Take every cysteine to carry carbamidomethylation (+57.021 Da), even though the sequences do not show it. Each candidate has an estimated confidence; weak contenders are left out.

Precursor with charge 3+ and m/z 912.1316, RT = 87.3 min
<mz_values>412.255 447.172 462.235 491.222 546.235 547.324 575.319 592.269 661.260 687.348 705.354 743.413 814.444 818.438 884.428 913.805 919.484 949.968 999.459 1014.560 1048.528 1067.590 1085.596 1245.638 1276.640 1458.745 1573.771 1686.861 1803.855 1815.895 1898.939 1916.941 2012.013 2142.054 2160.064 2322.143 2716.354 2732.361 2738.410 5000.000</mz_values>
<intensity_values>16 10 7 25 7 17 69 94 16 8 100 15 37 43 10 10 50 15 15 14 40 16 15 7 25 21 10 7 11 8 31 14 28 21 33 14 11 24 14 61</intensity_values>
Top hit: VAIQYPAAVTACNVDLETLITDSNR
ID confidence: high
Modified residues: only the fixed ones | Theoretical neutral mass: 2733.3643 Da | Error: +3.2 ppm | Explained intensity: 78% | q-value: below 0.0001 | Residues the ladder does not order: V1-Q4, P6-A7, V9-T10, N13-V14, D22-R25
Peak identities:
* 491.222 = y_4
* 592.269 = y_5 +T
* 705.354 = y_6 +I
* 818.438 = y_7 +L
* 919.484 = y_8 +T
* 1048.528 = y_9 +E
* 1276.640 = y_11 +DL
* 2160.064 = y_20
* 412.255 = b_4
* 575.319 = b_5 +Y
* 743.413 = b_7 +PA
* 814.444 = b_8 +A
* 1014.560 = b_10 +VT
* 1085.596 = b_11 +A
* 1245.638 = b_12 +C
* 1458.745 = b_14 +NV
* 1573.771 = b_15 +D
* 1686.861 = b_16 +L
* 1815.895 = b_17 +E
* 1916.941 = b_18 +T
* 687.348 = y_6-H2O
* 1803.855 = y_16-H2O
* 2142.054 = y_20-H2O
* 1067.590 = b_11-H2O
* 1898.939 = b_18-H2O
* 2012.013 = b_19-H2O
* 547.324 = a_5

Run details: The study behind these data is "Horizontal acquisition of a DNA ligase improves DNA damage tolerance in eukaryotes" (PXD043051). In terms of species, the sample is from Adineta vaga. Conditions of this sample: material: whole animal soluble protein extract. Digestion protease: trypsin. The mass spectrometer used for acquisition was timsTOF Pro.